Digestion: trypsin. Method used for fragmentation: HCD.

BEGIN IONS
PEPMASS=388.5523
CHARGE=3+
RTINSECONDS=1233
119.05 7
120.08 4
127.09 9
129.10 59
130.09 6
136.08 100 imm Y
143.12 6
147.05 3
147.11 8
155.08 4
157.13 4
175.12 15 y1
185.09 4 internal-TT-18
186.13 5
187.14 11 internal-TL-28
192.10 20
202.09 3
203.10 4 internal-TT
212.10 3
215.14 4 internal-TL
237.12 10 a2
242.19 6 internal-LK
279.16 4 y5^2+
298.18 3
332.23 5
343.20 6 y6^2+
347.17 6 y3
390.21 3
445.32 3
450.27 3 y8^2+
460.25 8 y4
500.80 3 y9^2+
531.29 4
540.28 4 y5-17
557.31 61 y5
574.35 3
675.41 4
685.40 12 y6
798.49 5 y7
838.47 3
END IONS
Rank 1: YTTLKPLGDR [0.99]
Calculated monoisotopic mass: 1162.6346 Da
Intensity explained: 61%
Bonds covered: 8 of 9
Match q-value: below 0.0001
Neutral mass: 1162.635 Da
Stretches of unproven order: G8-D9